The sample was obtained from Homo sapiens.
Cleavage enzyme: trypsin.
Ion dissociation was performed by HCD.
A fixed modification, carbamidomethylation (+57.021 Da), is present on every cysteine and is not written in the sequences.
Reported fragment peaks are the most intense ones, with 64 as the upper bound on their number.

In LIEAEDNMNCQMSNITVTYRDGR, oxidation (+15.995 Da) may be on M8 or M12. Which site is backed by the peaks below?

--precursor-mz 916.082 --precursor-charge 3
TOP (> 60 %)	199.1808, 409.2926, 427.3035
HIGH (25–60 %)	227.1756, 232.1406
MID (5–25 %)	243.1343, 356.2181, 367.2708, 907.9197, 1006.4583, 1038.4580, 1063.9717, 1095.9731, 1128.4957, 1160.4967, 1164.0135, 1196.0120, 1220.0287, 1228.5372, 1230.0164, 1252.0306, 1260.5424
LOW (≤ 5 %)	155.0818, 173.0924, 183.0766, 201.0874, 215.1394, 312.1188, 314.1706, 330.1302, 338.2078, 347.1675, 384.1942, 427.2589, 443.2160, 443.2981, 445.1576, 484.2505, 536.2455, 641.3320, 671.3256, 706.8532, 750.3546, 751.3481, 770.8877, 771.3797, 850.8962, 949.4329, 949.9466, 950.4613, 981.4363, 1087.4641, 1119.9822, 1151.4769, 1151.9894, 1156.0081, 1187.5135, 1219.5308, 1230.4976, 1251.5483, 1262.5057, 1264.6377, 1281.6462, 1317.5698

The modified site is M8, giving LIEAEDNM[+15.9949]NCQMSNITVTYRDGR. Localization to M8 is in line with y12 2+ at 706.8532, y14 2+ at 850.8962 and y15 2+ at 907.9197; localization to M12 is not.

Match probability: 0.99
Peak annotations: int. EA-CO 173.0924 | int. EA-H2O 183.0766 | a2 199.1808 | int. EA 201.0874 | int. IT 215.1394 | b2 227.1756 | y2 232.1406 | y4-H2O 2+ 243.1343 | int. EAE-H2O 312.1188 | int. IEA 314.1706 | int. EAE 330.1302 | b3-H2O 338.2078 | y3 347.1675 | b3 356.2181 | y6 2+ 384.1942 | b4 427.2589 | int. IEAE 443.2160 | int. EAED 445.1576 | y8 2+ 484.2505 | int. TYRD 536.2455 | y11 2+ 641.3320 | b6 671.3256 | y12 2+ 706.8532 | y6-NH3 750.3546 | y13 2+ 770.8877 | y14 2+ 850.8962 | y15 2+ 907.9197 | y16-CH4SO 2+ 949.4329 | y16 2+ 981.4363 | y17-CH4SO 2+ 1006.4583 | y17 2+ 1038.4580 | y18-CH4SO 2+ 1063.9717 | y18-NH3 2+ 1087.4641 | y18 2+ 1095.9731 | y19-CH4SO 2+ 1128.4957 | y19-NH3 2+ 1151.9894 | y19 2+ 1160.4967 | y20-CH4SO 2+ 1164.0135 | y20 2+ 1196.0120 | y21-CH4SO 2+ 1228.5372 | y21-NH3 2+ 1252.0306 | y21 2+ 1260.5424 | y11-NH3 1264.6377 | y11 1281.6462